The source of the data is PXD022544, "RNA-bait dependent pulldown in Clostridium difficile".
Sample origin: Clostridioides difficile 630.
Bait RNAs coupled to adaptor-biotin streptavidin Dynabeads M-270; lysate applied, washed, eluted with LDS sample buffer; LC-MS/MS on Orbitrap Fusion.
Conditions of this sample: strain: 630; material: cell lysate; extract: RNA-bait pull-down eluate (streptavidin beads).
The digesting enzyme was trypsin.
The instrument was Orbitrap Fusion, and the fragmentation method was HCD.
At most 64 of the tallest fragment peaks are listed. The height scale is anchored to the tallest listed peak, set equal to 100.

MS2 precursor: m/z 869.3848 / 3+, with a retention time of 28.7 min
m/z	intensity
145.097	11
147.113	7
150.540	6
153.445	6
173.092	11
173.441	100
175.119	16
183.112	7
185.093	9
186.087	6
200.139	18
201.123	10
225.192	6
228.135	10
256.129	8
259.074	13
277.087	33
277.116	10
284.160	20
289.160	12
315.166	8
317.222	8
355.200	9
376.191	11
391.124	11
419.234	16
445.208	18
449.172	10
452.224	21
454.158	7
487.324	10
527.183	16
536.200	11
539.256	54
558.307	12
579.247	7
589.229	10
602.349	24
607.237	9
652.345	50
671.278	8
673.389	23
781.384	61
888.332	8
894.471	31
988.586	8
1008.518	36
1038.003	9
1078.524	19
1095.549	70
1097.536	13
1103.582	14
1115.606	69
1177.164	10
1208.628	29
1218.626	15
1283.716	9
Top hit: TAM(+15.99)ESATDNANEM(+15.99)LSNLELSYNR - 0.99
Molecular formula: C104H168N30O44S2; Explained intensity: 54%; Backbone bonds with an ion: 14 of 22; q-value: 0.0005; Source protein: ATP synthase gamma chain (atpG, Q180W7); Species: Clostridioides difficile; Observed mass: 2605.133 Da
Peak assignments:
145.097	11	a2
147.113	7	none
150.540	6	none
153.445	6	none
173.092	11	b2
173.441	100	none
175.119	16	y1
183.112	7	int(LS-H2O)
185.093	9	none
186.087	6	int(NA)
200.139	18	int(NL-CO)
201.123	10	int(LS)
225.192	6	none
228.135	10	int(NL)
256.129	8	b3-CH4SO
259.074	13	int(M(+15.99)E-H2O)
277.087	33	int(M(+15.99)E)
277.116	10	none
284.160	20	none
289.160	12	y2
315.166	8	int(LSN)
317.222	8	none
355.200	9	none
376.191	11	none
391.124	11	none
419.234	16	none
445.208	18	none
449.172	10	b4
452.224	21	y3
454.158	7	none
487.324	10	none
527.183	16	none
536.200	11	b5
539.256	54	y4
558.307	12	none
579.247	7	a6
589.229	10	b6-H2O
602.349	24	none
607.237	9	b6
652.345	50	y5
671.278	8	none
673.389	23	none
781.384	61	y6
888.332	8	none
894.471	31	y7
988.586	8	none
1008.518	36	y8
1038.003	9	none
1078.524	19	y9-NH3
1095.549	70	y9
1097.536	13	none
1103.582	14	none
1115.606	69	none
1177.164	10	none
1208.628	29	y10
1218.626	15	none
1283.716	9	none